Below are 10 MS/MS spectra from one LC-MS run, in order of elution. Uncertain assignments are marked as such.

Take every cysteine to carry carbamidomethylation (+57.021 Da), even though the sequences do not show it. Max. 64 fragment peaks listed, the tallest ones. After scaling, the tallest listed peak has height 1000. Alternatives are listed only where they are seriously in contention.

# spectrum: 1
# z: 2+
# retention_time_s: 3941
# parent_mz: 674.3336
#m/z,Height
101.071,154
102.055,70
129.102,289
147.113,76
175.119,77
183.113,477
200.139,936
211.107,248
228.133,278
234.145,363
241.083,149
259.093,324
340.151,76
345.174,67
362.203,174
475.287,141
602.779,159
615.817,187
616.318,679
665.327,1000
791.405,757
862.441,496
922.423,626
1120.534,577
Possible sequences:
- QVEEAGGMAIQSK: 99%
Peak annotations:
101.071,a1
102.055,immonium E
129.102,y1-H2O
147.113,y1
200.139,a2
211.107,b2-NH3
228.133,b2
234.145,y2
241.083,internal EE-H2O
259.093,internal EE
340.151,b3-NH3
345.174,y3-NH3
362.203,y3
475.287,y4
665.327,precursor-H2O++
791.405,y8
862.441,y9
1120.534,y11

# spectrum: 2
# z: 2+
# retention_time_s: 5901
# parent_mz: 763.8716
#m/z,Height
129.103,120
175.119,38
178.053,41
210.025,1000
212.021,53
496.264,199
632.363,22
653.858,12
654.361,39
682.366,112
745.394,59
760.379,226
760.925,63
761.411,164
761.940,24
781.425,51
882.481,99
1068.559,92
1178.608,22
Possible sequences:
- SGEGQWTVSVPSHR: 90%
Peak annotations:
175.119,y1
496.264,y4
682.366,y6
882.481,y8
1068.559,y9
1178.608,y10-H2O

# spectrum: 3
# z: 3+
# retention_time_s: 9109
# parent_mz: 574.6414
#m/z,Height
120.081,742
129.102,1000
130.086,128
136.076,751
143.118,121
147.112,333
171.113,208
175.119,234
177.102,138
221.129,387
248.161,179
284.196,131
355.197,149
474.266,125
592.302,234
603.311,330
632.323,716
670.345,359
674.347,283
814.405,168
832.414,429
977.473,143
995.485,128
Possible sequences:
- VAIISGSVYGTAEEVAR: 70%
- VAILSGSVYGTAEEVAR: 25%
I/L variants: identical fragment masses.
Peak annotations (top candidate):
136.076,immonium Y
143.118,a2
171.113,b2
175.119,y1
284.196,b3
474.266,y4
603.311,y5
674.347,y6
814.405,y8-H2O
832.414,y8
977.473,y9-H2O
995.485,y9

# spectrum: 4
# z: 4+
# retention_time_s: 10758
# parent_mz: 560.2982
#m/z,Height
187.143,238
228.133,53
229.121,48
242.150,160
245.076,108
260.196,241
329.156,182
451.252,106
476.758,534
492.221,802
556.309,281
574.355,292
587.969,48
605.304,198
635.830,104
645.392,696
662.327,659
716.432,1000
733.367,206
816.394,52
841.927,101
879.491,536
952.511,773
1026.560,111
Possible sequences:
- AGIDKAPTTLDEFYAAADKLK: 90%
Peak annotations:
242.150,b3
245.076,internal DE
260.196,y2
556.309,b6
574.355,y5
645.392,y6
716.432,y7
841.927,y15++
879.491,y8
1026.560,y9
Apparently also in the isolation window: RGDYLGATIQVIPHITDEIK/4 at m/z 560.56, with b3 329.156, b4 492.221, b5 605.304, b6 662.327, y8 952.511

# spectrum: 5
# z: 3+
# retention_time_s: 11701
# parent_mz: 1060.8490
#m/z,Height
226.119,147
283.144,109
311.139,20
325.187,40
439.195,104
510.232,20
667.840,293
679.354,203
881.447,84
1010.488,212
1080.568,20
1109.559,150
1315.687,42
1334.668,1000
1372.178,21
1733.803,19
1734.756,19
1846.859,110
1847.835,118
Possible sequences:
- FYQASTSEMFGKVQEIPQVETTPFYPR: 90%
Peak annotations:
226.119,internal PQ
283.144,a2
311.139,b2
325.187,internal PQV
439.195,b3
510.232,b4
667.840,y11++
679.354,y5
881.447,y7
1010.488,y8
1109.559,y9
1334.668,y11
1846.859,b16

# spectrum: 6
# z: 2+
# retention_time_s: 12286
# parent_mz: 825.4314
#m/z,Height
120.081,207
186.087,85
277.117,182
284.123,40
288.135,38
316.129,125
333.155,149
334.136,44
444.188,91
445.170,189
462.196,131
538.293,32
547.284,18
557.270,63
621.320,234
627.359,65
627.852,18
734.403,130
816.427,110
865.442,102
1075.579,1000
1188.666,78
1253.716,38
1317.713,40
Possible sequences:
- QGFELPLMIGGATTSK: 90%
Peak annotations:
120.081,immonium F
186.087,b2
277.117,internal FE
316.129,b3-NH3
333.155,b3
334.136,internal GFE
444.188,b4-H2O
445.170,b4-NH3
462.196,b4
538.293,y11++
557.270,b5-H2O
621.320,y7
734.403,y8
816.427,precursor-H2O++
865.442,y9
1075.579,y11
1188.666,y12
1317.713,y13

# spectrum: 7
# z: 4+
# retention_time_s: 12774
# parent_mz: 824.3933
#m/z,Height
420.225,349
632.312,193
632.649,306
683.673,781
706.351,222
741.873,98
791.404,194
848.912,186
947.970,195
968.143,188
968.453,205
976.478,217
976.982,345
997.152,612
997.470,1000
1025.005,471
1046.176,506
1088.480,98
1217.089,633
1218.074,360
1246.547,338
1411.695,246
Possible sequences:
- SAFSFQGHPEASPGPTDVAPLFDRFTDAMAK: 90%
Peak annotations:
420.225,y4
632.312,y17+++
632.649,y17+++ M+1
683.673,y19+++
706.351,y12++
741.873,y13++
791.404,y14++
848.912,y15++
947.970,y17++
968.143,y27+++
976.478,y18++
976.982,y18++ M+1
997.152,y28+++
1025.005,y19++
1046.176,y29+++
1088.480,b10
1217.089,y23++
1246.547,b12
1411.695,y12

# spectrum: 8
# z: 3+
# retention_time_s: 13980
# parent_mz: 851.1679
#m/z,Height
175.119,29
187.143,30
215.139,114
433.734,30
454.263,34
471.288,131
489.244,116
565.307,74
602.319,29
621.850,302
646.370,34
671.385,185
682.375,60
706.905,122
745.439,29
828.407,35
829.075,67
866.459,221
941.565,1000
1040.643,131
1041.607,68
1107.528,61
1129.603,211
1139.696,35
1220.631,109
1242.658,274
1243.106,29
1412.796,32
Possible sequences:
- TLLASSEKGELLVAVVPVVGTLDLK: 90%
Peak annotations:
187.143,a2
215.139,b2
454.263,internal PVVGT
471.288,y9++
565.307,b11++
621.850,b12++
646.370,y6
671.385,b13++
706.905,b14++
745.439,y7
941.565,y9
1040.643,y10
1129.603,b11
1139.696,y11
1412.796,b14

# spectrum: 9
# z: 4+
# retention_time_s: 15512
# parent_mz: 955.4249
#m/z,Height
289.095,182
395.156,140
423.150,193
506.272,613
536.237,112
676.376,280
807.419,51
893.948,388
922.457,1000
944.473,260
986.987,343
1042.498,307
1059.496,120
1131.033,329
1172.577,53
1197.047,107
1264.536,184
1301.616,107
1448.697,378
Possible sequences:
- GSDYIGDQDAIEYMCQEGPAAVFELDHMGLPFSR: 90%
Peak annotations:
289.095,internal CQ
395.156,a4
423.150,b4
506.272,y4
536.237,b5
676.376,y6
807.419,y7
893.948,y16++
922.457,y17++
944.473,y8
986.987,y18++
1059.496,y9
1131.033,y20++
1172.577,y10
1264.536,b12
1301.616,y11
1448.697,y12

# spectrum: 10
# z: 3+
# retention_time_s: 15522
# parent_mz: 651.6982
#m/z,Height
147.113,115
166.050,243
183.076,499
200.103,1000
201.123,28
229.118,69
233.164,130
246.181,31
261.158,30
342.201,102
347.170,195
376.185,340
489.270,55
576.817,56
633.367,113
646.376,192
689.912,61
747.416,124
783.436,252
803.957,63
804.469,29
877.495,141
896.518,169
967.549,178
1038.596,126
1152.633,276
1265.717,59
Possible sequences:
- AQFLDLLNAALHGETLVK: 99%
Peak annotations:
147.113,y1
183.076,b2-NH3
200.103,b2
201.123,internal LD-CO
229.118,internal LD
233.164,internal FL-CO
246.181,y2
261.158,internal FL
342.201,internal LDL
347.170,b3
376.185,internal FLD
489.270,internal FLDL
576.817,y11++
633.367,y12++
646.376,y6
689.912,y13++
747.416,y14++
783.436,y7
803.957,y15++
877.495,y16++
896.518,y8
967.549,y9
1038.596,y10
1152.633,y11
1265.717,y12

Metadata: The sample derives from Pseudomonas putida KT2440. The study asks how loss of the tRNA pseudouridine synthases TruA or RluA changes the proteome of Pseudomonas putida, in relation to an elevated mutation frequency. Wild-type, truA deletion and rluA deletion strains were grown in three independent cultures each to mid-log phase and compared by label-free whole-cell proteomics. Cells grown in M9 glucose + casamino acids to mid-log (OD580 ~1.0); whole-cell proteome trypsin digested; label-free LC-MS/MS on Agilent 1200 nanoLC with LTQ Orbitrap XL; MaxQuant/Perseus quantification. Recorded for this sample: strain: PaW85 (KT2440 isogenic); material: whole cells; genotype: rluA deletion; medium: M9 glucose + casamino acids; time: mid-log phase. The digestion used trypsin. The mass spectrometer used for acquisition was LTQ Orbitrap XL.